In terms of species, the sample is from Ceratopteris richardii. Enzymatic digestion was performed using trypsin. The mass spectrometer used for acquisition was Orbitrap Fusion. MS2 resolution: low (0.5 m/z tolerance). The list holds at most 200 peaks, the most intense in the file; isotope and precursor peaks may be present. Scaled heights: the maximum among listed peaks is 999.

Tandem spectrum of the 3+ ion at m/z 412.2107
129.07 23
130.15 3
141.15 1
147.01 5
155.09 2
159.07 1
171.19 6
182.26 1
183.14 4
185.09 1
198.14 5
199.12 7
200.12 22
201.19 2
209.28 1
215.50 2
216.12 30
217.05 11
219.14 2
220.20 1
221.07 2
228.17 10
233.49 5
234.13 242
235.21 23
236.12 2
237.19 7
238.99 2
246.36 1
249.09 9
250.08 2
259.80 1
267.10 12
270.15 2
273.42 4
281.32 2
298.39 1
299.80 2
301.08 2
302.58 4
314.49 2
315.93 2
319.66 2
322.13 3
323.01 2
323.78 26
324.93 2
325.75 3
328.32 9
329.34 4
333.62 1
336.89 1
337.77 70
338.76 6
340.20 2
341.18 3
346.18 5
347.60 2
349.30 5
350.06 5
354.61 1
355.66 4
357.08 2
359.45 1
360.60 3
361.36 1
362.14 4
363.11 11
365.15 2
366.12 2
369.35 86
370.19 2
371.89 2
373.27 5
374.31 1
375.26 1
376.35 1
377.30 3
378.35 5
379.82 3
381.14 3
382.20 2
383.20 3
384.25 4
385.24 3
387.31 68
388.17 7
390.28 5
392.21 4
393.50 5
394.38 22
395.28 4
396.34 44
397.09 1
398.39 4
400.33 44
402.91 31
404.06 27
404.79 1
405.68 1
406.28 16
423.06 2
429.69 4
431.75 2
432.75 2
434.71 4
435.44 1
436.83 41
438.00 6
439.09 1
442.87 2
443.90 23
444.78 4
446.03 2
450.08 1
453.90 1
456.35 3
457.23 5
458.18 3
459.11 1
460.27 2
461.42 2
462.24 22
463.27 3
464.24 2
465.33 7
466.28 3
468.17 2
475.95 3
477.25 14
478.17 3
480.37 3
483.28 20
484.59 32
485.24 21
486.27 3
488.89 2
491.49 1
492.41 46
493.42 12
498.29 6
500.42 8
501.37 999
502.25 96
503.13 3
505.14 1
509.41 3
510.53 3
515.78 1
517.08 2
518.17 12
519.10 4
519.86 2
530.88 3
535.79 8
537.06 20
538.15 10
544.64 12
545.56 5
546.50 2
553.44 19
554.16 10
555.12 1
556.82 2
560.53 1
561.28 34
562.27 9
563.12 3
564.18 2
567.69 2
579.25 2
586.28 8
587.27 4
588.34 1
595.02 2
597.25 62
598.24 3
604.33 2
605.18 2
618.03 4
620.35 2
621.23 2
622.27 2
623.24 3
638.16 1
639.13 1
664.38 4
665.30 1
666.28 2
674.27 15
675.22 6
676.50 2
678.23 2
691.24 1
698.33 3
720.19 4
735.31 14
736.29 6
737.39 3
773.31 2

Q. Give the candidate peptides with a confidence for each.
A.
- (+42.01)-SHGNVHVIDSK, confident, 99%

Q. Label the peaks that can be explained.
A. y1-H2O 129.07, y2-H2O 216.12, y2 234.13, b6++ 337.77, y10+++ 369.35, b7++ 387.31, b8++ 443.90, y4 462.24, y4 iso1 463.27, y9++ 485.24, b9++ 501.37, b5 537.06, b5 iso1 538.15, y5 561.28, y5 iso1 562.27

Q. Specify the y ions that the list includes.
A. y2, y4, y5, y9 and y10.

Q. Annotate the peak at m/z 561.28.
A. At m/z 561.28: y5, corresponding to the last 5 residues (VIDSK), charge 1+.

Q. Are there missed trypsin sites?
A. Missed sites: 0.

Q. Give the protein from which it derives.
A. Thioredoxin domain-containing protein (KP509_02G027000, A0A8T2VBV0), residues 2 to 12.